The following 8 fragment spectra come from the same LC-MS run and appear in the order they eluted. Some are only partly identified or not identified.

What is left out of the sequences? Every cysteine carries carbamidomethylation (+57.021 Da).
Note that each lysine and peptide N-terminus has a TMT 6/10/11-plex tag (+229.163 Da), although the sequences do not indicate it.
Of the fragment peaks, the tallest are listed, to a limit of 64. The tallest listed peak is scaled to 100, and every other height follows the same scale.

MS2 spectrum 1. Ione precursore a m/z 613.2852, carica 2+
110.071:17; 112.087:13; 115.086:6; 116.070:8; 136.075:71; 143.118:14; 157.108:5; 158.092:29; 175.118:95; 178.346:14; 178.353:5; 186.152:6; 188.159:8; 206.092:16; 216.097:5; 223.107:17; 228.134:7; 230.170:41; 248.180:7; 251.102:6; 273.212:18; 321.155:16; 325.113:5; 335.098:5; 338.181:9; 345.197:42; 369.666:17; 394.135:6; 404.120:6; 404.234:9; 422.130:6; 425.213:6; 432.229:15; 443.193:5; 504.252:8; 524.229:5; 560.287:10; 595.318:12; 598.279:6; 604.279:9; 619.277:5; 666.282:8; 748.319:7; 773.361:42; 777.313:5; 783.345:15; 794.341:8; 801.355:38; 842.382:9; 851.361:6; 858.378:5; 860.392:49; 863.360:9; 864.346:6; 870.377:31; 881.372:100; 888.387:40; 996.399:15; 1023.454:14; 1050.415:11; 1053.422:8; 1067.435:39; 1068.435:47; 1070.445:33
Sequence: DSQD(-h2o)GSSYR - 0.75; DSQDGS(-h2o)SYR - 0.15
Fragment ions, taking the likeliest candidate:
110.071:17 [n/a]; 112.087:13 [imm(R-NH3)]; 115.086:6 [n/a]; 116.070:8 [n/a]; 136.075:71 [imm(Y)]; 143.118:14 [n/a]; 157.108:5 [y1-H2O]; 158.092:29 [y1-NH3]; 175.118:95 [y1]; 178.346:14 [n/a]; 178.353:5 [n/a]; 186.152:6 [n/a]; 188.159:8 [n/a]; 206.092:16 [n/a]; 216.097:5 [int. SQ]; 223.107:17 [int. SY-CO]; 228.134:7 [n/a]; 230.170:41 [cleaved tag]; 248.180:7 [n/a]; 251.102:6 [int. SY]; 273.212:18 [n/a]; 321.155:16 [y2-NH3]; 325.113:5 [n/a]; 335.098:5 [n/a]; 338.181:9 [y2]; 345.197:42 [b1]; 369.666:17 [n/a]; 394.135:6 [n/a]; 404.120:6 [n/a]; 404.234:9 [a2]; 422.130:6 [n/a]; 425.213:6 [y3]; 432.229:15 [b2]; 443.193:5 [n/a]; 504.252:8 [n/a]; 524.229:5 [n/a]; 560.287:10 [b3]; 595.318:12 [n/a]; 598.279:6 [n/a]; 604.279:9 [prec-H2O++]; 619.277:5 [n/a]; 666.282:8 [y6]; 748.319:7 [n/a]; 773.361:42 [a6]; 777.313:5 [y7-NH3]; 783.345:15 [b6-H2O]; 794.341:8 [y7]; 801.355:38 [b6]; 842.382:9 [n/a]; 851.361:6 [n/a]; 858.378:5 [n/a]; 860.392:49 [a7]; 863.360:9 [y8-H2O]; 864.346:6 [y8-NH3]; 870.377:31 [b7-H2O]; 881.372:100 [y8]; 888.387:40 [b7]; 996.399:15 [n/a]; 1023.454:14 [n/a]; 1050.415:11 [n/a]; 1053.422:8 [n/a]; 1067.435:39 [n/a]; 1068.435:47 [n/a]; 1070.445:33 [n/a]

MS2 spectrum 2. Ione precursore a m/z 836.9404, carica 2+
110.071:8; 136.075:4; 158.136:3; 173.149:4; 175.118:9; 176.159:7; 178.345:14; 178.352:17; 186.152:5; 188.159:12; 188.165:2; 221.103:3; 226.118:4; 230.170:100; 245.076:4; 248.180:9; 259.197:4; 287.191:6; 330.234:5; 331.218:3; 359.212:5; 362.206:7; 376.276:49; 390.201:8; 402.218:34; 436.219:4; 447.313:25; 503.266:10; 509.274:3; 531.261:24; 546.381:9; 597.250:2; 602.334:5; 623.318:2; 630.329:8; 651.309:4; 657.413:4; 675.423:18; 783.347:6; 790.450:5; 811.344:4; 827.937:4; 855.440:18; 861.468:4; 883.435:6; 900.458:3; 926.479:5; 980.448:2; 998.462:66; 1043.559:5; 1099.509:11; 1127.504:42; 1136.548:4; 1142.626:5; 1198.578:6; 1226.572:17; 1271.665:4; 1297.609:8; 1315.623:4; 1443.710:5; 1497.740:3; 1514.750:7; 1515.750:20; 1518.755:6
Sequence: GDEVD(-h2o)GVDEVAK - 0.85
Fragment ions:
110.071:8 [n/a]; 136.075:4 [n/a]; 158.136:3 [n/a]; 173.149:4 [n/a]; 175.118:9 [n/a]; 176.159:7 [n/a]; 178.345:14 [n/a]; 178.352:17 [n/a]; 186.152:5 [n/a]; 188.159:12 [n/a]; 188.165:2 [n/a]; 221.103:3 [n/a]; 226.118:4 [n/a]; 230.170:100 [cleaved tag]; 245.076:4 [int. DE]; 248.180:9 [n/a]; 259.197:4 [a1]; 287.191:6 [b1]; 330.234:5 [n/a]; 331.218:3 [n/a]; 359.212:5 [n/a]; 362.206:7 [n/a]; 376.276:49 [y1]; 390.201:8 [n/a]; 402.218:34 [b2]; 436.219:4 [n/a]; 447.313:25 [y2]; 503.266:10 [a3]; 509.274:3 [n/a]; 531.261:24 [b3]; 546.381:9 [y3]; 597.250:2 [n/a]; 602.334:5 [a4]; 623.318:2 [n/a]; 630.329:8 [b4]; 651.309:4 [n/a]; 657.413:4 [y4-H2O]; 675.423:18 [y4]; 783.347:6 [n/a]; 790.450:5 [y5]; 811.344:4 [n/a]; 827.937:4 [prec-H2O++]; 855.440:18 [a7]; 861.468:4 [n/a]; 883.435:6 [b7]; 900.458:3 [n/a]; 926.479:5 [n/a]; 980.448:2 [b8-H2O]; 998.462:66 [b8]; 1043.559:5 [y8]; 1099.509:11 [a9]; 1127.504:42 [b9]; 1136.548:4 [n/a]; 1142.626:5 [y9]; 1198.578:6 [a10]; 1226.572:17 [b10]; 1271.665:4 [y10]; 1297.609:8 [b11]; 1315.623:4 [n/a]; 1443.710:5 [n/a]; 1497.740:3 [n/a]; 1514.750:7 [n/a]; 1515.750:20 [n/a]; 1518.755:6 [n/a]

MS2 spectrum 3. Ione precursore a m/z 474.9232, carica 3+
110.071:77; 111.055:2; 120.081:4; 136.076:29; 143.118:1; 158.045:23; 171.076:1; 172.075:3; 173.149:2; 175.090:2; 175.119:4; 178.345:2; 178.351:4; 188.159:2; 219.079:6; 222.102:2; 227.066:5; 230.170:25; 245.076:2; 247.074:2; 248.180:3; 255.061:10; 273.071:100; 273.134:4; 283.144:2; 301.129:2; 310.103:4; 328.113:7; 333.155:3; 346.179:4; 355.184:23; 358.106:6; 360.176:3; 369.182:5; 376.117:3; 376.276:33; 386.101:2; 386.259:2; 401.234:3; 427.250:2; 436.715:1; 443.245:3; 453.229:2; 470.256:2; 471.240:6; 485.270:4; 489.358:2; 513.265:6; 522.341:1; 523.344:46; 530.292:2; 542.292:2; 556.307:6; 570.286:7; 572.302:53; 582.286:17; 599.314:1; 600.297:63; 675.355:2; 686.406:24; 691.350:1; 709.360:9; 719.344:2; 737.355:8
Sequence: D(-h2o)WSHYFK - 0.85
Fragment ions:
110.071:77 [imm(H)]; 111.055:2 [n/a]; 120.081:4 [imm(F)]; 136.076:29 [imm(Y)]; 143.118:1 [n/a]; 158.045:23 [n/a]; 171.076:1 [n/a]; 172.075:3 [n/a]; 173.149:2 [n/a]; 175.090:2 [n/a]; 175.119:4 [n/a]; 178.345:2 [n/a]; 178.351:4 [n/a]; 188.159:2 [n/a]; 219.079:6 [n/a]; 222.102:2 [n/a]; 227.066:5 [n/a]; 230.170:25 [cleaved tag]; 245.076:2 [n/a]; 247.074:2 [n/a]; 248.180:3 [n/a]; 255.061:10 [n/a]; 273.071:100 [n/a]; 273.134:4 [int. HY-CO]; 283.144:2 [n/a]; 301.129:2 [int. HY]; 310.103:4 [n/a]; 328.113:7 [n/a]; 333.155:3 [n/a]; 346.179:4 [n/a]; 355.184:23 [n/a]; 358.106:6 [n/a]; 360.176:3 [b4-H2O++]; 369.182:5 [b4++]; 376.117:3 [n/a]; 376.276:33 [y1]; 386.101:2 [n/a]; 386.259:2 [n/a]; 401.234:3 [n/a]; 427.250:2 [n/a]; 436.715:1 [n/a]; 443.245:3 [n/a]; 453.229:2 [n/a]; 470.256:2 [n/a]; 471.240:6 [n/a]; 485.270:4 [a2]; 489.358:2 [n/a]; 513.265:6 [b2]; 522.341:1 [n/a]; 523.344:46 [y2]; 530.292:2 [n/a]; 542.292:2 [n/a]; 556.307:6 [n/a]; 570.286:7 [n/a]; 572.302:53 [a3]; 582.286:17 [b3-H2O]; 599.314:1 [n/a]; 600.297:63 [b3]; 675.355:2 [n/a]; 686.406:24 [y3]; 691.350:1 [n/a]; 709.360:9 [a4]; 719.344:2 [b4-H2O]; 737.355:8 [b4]

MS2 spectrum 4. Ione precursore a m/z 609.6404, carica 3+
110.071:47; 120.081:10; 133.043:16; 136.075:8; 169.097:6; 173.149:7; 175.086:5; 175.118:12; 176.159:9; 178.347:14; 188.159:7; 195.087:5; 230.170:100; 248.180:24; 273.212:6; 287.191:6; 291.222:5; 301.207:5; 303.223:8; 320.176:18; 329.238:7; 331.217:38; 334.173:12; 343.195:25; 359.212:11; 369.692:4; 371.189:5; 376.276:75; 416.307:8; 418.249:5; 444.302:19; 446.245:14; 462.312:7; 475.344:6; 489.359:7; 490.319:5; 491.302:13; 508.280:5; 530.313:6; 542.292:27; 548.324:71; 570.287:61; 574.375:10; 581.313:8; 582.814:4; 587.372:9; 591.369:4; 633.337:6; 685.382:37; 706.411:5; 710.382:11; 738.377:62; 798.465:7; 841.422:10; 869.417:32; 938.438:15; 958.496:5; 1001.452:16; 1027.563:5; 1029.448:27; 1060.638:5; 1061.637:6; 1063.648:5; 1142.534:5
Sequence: D(-h2o)GWPAMCIHGDK - 0.85
Fragment ions:
110.071:47 [imm(H)]; 120.081:10 [n/a]; 133.043:16 [imm(C(cam))]; 136.075:8 [n/a]; 169.097:6 [int. PA]; 173.149:7 [n/a]; 175.086:5 [n/a]; 175.118:12 [n/a]; 176.159:9 [n/a]; 178.347:14 [n/a]; 188.159:7 [n/a]; 195.087:5 [int. HG]; 230.170:100 [cleaved tag]; 248.180:24 [n/a]; 273.212:6 [n/a]; 287.191:6 [n/a]; 291.222:5 [n/a]; 301.207:5 [n/a]; 303.223:8 [n/a]; 320.176:18 [n/a]; 329.238:7 [n/a]; 331.217:38 [n/a]; 334.173:12 [n/a]; 343.195:25 [y4++]; 359.212:11 [n/a]; 369.692:4 [n/a]; 371.189:5 [n/a]; 376.276:75 [y1]; 416.307:8 [n/a]; 418.249:5 [n/a]; 444.302:19 [n/a]; 446.245:14 [n/a]; 462.312:7 [n/a]; 475.344:6 [n/a]; 489.359:7 [n/a]; 490.319:5 [n/a]; 491.302:13 [y2]; 508.280:5 [n/a]; 530.313:6 [y3-H2O]; 542.292:27 [a3]; 548.324:71 [y3]; 570.287:61 [b3]; 574.375:10 [n/a]; 581.313:8 [n/a]; 582.814:4 [n/a]; 587.372:9 [n/a]; 591.369:4 [n/a]; 633.337:6 [n/a]; 685.382:37 [y4]; 706.411:5 [n/a]; 710.382:11 [a5]; 738.377:62 [b5]; 798.465:7 [y5]; 841.422:10 [a6]; 869.417:32 [b6]; 938.438:15 [n/a]; 958.496:5 [y6]; 1001.452:16 [a7]; 1027.563:5 [n/a]; 1029.448:27 [b7]; 1060.638:5 [n/a]; 1061.637:6 [n/a]; 1063.648:5 [n/a]; 1142.534:5 [b8]

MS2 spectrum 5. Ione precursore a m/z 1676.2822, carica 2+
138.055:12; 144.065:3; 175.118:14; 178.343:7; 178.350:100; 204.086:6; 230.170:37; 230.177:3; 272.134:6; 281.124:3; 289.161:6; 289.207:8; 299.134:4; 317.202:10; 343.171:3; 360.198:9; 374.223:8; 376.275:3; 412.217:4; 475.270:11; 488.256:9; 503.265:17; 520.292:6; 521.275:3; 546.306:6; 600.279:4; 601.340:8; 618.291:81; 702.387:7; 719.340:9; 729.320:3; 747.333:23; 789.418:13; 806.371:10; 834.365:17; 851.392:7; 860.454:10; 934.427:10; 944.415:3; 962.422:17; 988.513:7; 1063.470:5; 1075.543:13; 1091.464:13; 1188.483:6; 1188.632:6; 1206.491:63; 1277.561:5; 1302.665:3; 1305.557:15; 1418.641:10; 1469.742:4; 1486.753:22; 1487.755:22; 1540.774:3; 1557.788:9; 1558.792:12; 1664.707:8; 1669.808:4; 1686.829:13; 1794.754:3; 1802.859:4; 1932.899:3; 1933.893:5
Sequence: SGEDESQEDVLMDEAPSNLSQASTLQANR isolated at M+1 - 0.99
Fragment ions:
138.055:12 [n/a]; 144.065:3 [n/a]; 175.118:14 [y1]; 178.343:7 [n/a]; 178.350:100 [n/a]; 204.086:6 [n/a]; 230.170:37 [cleaved tag]; 230.177:3 [n/a]; 272.134:6 [y2-NH3]; 281.124:3 [int. PSN-H2O]; 289.161:6 [y2]; 289.207:8 [a1]; 299.134:4 [int. PSN]; 317.202:10 [b1]; 343.171:3 [y3-NH3]; 360.198:9 [y3]; 374.223:8 [b2]; 376.275:3 [n/a]; 412.217:4 [int. PSNL]; 475.270:11 [a3]; 488.256:9 [y4]; 503.265:17 [b3]; 520.292:6 [n/a]; 521.275:3 [n/a]; 546.306:6 [n/a]; 600.279:4 [b4-H2O]; 601.340:8 [y5]; 618.291:81 [b4]; 702.387:7 [y6]; 719.340:9 [a5]; 729.320:3 [b5-H2O]; 747.333:23 [b5]; 789.418:13 [y7]; 806.371:10 [a6]; 834.365:17 [b6]; 851.392:7 [n/a]; 860.454:10 [y8]; 934.427:10 [a7]; 944.415:3 [b7-H2O]; 962.422:17 [b7]; 988.513:7 [y9]; 1063.470:5 [a8]; 1075.543:13 [y10]; 1091.464:13 [b8]; 1188.483:6 [b9-H2O]; 1188.632:6 [y11]; 1206.491:63 [b9]; 1277.561:5 [a10]; 1302.665:3 [y12]; 1305.557:15 [b10]; 1418.641:10 [b11]; 1469.742:4 [n/a]; 1486.753:22 [y14]; 1487.755:22 [y14 13C]; 1540.774:3 [y15-NH3]; 1557.788:9 [y15]; 1558.792:12 [y15 13C]; 1664.707:8 [b13]; 1669.808:4 [y16-NH3]; 1686.829:13 [y16]; 1794.754:3 [n/a]; 1802.859:4 [n/a]; 1932.899:3 [y18]; 1933.893:5 [y18 13C]

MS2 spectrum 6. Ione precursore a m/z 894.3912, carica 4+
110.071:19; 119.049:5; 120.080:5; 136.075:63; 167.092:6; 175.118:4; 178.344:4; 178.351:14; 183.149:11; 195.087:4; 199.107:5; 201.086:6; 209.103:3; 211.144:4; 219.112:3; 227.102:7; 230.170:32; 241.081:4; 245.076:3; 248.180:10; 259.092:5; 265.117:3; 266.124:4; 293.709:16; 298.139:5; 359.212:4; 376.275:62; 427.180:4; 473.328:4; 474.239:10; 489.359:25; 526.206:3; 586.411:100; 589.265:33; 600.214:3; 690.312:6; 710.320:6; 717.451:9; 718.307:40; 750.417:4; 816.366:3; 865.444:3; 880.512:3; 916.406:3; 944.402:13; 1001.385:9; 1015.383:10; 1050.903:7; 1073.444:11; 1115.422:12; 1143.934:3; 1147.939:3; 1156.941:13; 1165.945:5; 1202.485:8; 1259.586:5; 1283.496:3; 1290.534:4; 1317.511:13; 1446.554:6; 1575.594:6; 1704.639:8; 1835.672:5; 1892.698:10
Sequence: EDDEPEEEDEEEMGHAETYAEYMPIK isolated at M+1 - 0.99
Fragment ions:
110.071:19 [imm(H)]; 119.049:5 [n/a]; 120.080:5 [n/a]; 136.075:63 [imm(Y)]; 167.092:6 [int. GH-CO]; 175.118:4 [n/a]; 178.344:4 [n/a]; 178.351:14 [n/a]; 183.149:11 [int. PI-CO]; 195.087:4 [int. GH]; 199.107:5 [int. EP-CO]; 201.086:6 [int. AE]; 209.103:3 [int. HA]; 211.144:4 [int. PI]; 219.112:3 [n/a]; 227.102:7 [int. EP]; 230.170:32 [cleaved tag]; 241.081:4 [int. EE-H2O]; 245.076:3 [int. DE]; 248.180:10 [n/a]; 259.092:5 [int. EE]; 265.117:3 [int. TY]; 266.124:4 [int. GHA]; 293.709:16 [y3++]; 298.139:5 [n/a]; 359.212:4 [b1]; 376.275:62 [y1]; 427.180:4 [n/a]; 473.328:4 [n/a]; 474.239:10 [b2]; 489.359:25 [y2]; 526.206:3 [n/a]; 586.411:100 [y3]; 589.265:33 [b3]; 600.214:3 [int. PEEED]; 690.312:6 [a4]; 710.320:6 [n/a]; 717.451:9 [y4]; 718.307:40 [b4]; 750.417:4 [n/a]; 816.366:3 [n/a]; 865.444:3 [n/a]; 880.512:3 [y5]; 916.406:3 [a6]; 944.402:13 [b6]; 1001.385:9 [n/a]; 1015.383:10 [b15++]; 1050.903:7 [b16++]; 1073.444:11 [b7]; 1115.422:12 [b17++]; 1143.934:3 [n/a]; 1147.939:3 [n/a]; 1156.941:13 [b18-H2O++]; 1165.945:5 [b18++]; 1202.485:8 [b8]; 1259.586:5 [n/a]; 1283.496:3 [n/a]; 1290.534:4 [n/a]; 1317.511:13 [b9]; 1446.554:6 [b10]; 1575.594:6 [b11]; 1704.639:8 [b12]; 1835.672:5 [b13]; 1892.698:10 [b14]

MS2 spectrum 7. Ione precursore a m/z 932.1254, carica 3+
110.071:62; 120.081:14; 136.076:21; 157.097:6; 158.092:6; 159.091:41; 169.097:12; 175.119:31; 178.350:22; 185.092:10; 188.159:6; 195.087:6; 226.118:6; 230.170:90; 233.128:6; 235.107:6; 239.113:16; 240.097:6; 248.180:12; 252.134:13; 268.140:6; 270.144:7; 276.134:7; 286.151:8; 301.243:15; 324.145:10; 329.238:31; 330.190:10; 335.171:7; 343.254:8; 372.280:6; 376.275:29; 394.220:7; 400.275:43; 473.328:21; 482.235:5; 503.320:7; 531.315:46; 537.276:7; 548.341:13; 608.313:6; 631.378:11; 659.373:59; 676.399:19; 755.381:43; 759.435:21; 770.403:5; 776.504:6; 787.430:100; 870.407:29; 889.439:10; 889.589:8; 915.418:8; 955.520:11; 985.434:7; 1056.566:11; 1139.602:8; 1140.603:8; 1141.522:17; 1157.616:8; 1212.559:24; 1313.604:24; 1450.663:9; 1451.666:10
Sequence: VAMQQPATTWHTAGVDDFASFQR isolated at M+1 - 0.99
Fragment ions:
110.071:62 [imm(H)]; 120.081:14 [imm(F)]; 136.076:21 [n/a]; 157.097:6 [int. GV]; 158.092:6 [y1-NH3]; 159.091:41 [imm(W)]; 169.097:12 [int. PA]; 175.119:31 [y1]; 178.350:22 [n/a]; 185.092:10 [n/a]; 188.159:6 [n/a]; 195.087:6 [n/a]; 226.118:6 [int. QP]; 230.170:90 [cleaved tag]; 233.128:6 [n/a]; 235.107:6 [int. SF]; 239.113:16 [int. HT]; 240.097:6 [n/a]; 248.180:12 [n/a]; 252.134:13 [int. PAT-H2O]; 268.140:6 [n/a]; 270.144:7 [int. PAT]; 276.134:7 [int. FQ]; 286.151:8 [y2-NH3]; 301.243:15 [a1]; 324.145:10 [int. WH]; 329.238:31 [b1]; 330.190:10 [n/a]; 335.171:7 [n/a]; 343.254:8 [n/a]; 372.280:6 [a2]; 376.275:29 [n/a]; 394.220:7 [n/a]; 400.275:43 [b2]; 473.328:21 [n/a]; 482.235:5 [n/a]; 503.320:7 [a3]; 531.315:46 [b3]; 537.276:7 [y4]; 548.341:13 [n/a]; 608.313:6 [y5]; 631.378:11 [a4]; 659.373:59 [b4]; 676.399:19 [n/a]; 755.381:43 [y6]; 759.435:21 [a5]; 770.403:5 [b5-NH3]; 776.504:6 [n/a]; 787.430:100 [b5]; 870.407:29 [y7]; 889.439:10 [n/a]; 889.589:8 [n/a]; 915.418:8 [n/a]; 955.520:11 [b7]; 985.434:7 [y8]; 1056.566:11 [b8]; 1139.602:8 [b9-H2O]; 1140.603:8 [b9-H2O 13C]; 1141.522:17 [y10]; 1157.616:8 [b9]; 1212.559:24 [y11]; 1313.604:24 [y12]; 1450.663:9 [y13]; 1451.666:10 [y13 13C]

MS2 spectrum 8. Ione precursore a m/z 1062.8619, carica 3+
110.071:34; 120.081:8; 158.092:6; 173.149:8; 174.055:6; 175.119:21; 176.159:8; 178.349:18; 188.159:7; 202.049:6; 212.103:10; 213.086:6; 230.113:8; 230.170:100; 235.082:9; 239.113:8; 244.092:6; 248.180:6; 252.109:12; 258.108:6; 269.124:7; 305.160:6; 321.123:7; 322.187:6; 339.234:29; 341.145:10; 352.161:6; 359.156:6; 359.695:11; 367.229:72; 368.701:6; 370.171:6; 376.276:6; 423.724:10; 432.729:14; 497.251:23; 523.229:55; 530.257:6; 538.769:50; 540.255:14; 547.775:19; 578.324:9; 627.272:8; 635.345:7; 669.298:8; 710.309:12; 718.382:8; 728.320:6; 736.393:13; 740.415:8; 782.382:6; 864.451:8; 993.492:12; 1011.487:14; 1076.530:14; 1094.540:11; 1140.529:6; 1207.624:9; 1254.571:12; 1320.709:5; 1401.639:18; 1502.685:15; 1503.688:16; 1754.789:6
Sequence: HPNGTQETILLNHTFNETQIEW(diox)FR - 0.90
Fragment ions:
110.071:34 [imm(H)]; 120.081:8 [imm(F)]; 158.092:6 [y1-NH3]; 173.149:8 [n/a]; 174.055:6 [n/a]; 175.119:21 [y1]; 176.159:8 [n/a]; 178.349:18 [n/a]; 188.159:7 [n/a]; 202.049:6 [n/a]; 212.103:10 [int. PN]; 213.086:6 [n/a]; 230.113:8 [int. TQ]; 230.170:100 [cleaved tag]; 235.082:9 [n/a]; 239.113:8 [int. HT]; 244.092:6 [int. NE]; 248.180:6 [n/a]; 252.109:12 [int. NH]; 258.108:6 [int. QE]; 269.124:7 [int. PNG]; 305.160:6 [y2-NH3]; 321.123:7 [n/a]; 322.187:6 [y2]; 339.234:29 [a1]; 341.145:10 [int. TQE-H2O]; 352.161:6 [n/a]; 359.156:6 [int. TQE]; 359.695:11 [b5-H2O++]; 367.229:72 [b1]; 368.701:6 [b5++]; 370.171:6 [int. PNGT]; 376.276:6 [n/a]; 423.724:10 [b6-H2O++]; 432.729:14 [b6++]; 497.251:23 [b7++]; 523.229:55 [y3-NH3]; 530.257:6 [n/a]; 538.769:50 [b8-H2O++]; 540.255:14 [y3]; 547.775:19 [b8++]; 578.324:9 [b3]; 627.272:8 [int. PNGTQE]; 635.345:7 [b4]; 669.298:8 [y4]; 710.309:12 [n/a]; 718.382:8 [b5-H2O]; 728.320:6 [n/a]; 736.393:13 [b5]; 740.415:8 [n/a]; 782.382:6 [y5]; 864.451:8 [b6]; 993.492:12 [b7]; 1011.487:14 [y7]; 1076.530:14 [b8-H2O]; 1094.540:11 [b8]; 1140.529:6 [y8]; 1207.624:9 [b9]; 1254.571:12 [y9]; 1320.709:5 [b10]; 1401.639:18 [y10]; 1502.685:15 [y11]; 1503.688:16 [y11 13C]; 1754.789:6 [n/a]

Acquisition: Species listed for the study: Homo sapiens and Mus musculus. Conditions of this sample: material: patient-derived xenograft tumor; clinical group: ER-positive breast cancer; fraction: 04. The proteins underwent trypsin digestion. These are HCD spectra acquired on LTQ Orbitrap.